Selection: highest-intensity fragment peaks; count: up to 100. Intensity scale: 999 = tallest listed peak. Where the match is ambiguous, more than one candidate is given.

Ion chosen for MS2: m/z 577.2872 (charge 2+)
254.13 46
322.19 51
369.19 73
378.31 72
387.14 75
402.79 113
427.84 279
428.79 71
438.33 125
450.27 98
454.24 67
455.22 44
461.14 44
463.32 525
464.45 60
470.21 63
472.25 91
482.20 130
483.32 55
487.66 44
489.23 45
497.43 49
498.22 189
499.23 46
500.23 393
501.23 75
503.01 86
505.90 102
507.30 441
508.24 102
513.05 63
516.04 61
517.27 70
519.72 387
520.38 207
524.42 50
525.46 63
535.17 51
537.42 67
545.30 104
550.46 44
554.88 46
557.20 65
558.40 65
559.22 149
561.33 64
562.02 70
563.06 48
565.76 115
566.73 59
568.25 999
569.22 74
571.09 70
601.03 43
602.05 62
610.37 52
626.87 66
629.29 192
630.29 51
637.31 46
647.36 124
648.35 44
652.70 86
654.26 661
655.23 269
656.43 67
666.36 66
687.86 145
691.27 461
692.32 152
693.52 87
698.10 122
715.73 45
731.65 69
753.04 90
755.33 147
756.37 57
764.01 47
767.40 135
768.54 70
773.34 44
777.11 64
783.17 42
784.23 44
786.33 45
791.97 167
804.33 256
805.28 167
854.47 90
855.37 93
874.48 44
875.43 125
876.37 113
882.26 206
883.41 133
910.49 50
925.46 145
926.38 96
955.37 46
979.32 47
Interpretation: GTIDIFGQM[+15.9949]R
Confidence: confident
Formula: C49H80N14O16S | Mass error: +0.1 ppm | Explained intensity: 39% | Bonds covered: 7 of 9 | Measured neutral mass: 1152.560 Da
Annotation: b3-18 254.13 | y2 322.19 | b4-18 369.19 | b4 387.14 | y3 450.27 | a5 472.25 | b5-18 482.20 | b5-18+i 483.32 | y8(2+) 498.22 | b5 500.23 | b5+i 501.23 | y4 507.30 | y4+i 508.24 | prec-18(2+) 568.25 | b6-18 629.29 | b6-18+i 630.29 | b6 647.36 | b6+i 648.35 | y5 654.26 | y5+i 655.23 | y6 767.40 | y6+i 768.54 | y7 882.26 | y7+i 883.41

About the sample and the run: Material from Ceratopteris richardii was analysed. Conditions of this sample: run type: fraction series; material: frond extract; extract: native extract, size exclusion chromatography. enzyme=trypsin. Acquisition instrument: Orbitrap Fusion. The fragment scans are low resolution (about ±0.5 m/z).